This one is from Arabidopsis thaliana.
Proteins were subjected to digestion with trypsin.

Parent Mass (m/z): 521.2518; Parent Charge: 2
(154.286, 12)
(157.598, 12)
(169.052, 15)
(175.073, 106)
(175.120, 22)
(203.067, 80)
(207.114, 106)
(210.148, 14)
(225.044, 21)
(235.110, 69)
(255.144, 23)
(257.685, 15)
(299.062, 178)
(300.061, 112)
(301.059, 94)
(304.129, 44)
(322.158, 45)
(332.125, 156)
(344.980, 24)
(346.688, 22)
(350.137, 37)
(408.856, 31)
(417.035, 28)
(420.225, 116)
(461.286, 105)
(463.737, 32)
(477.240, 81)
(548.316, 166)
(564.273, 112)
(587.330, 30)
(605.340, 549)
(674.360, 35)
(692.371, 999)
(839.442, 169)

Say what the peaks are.
461.286 [y4], 548.316 [y5], 605.340 [y6], 692.371 [y7], 346.688 [y7^2+], 839.442 [y8], 420.225 [y8^2+], 463.737 [y9^2+], 203.067 [b2], 350.137 [b3], 587.330 [y6-H2O], 674.360 [y7-H2O], 332.125 [b3-H2O], 175.073 [a2], 207.114 [int SF-CO], 235.110 [int SF]

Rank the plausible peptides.
1. DSFSGSGTRK	very strong

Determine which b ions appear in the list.
b2 and b3.

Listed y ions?
y4, y5, y6, y7, y8 and y9.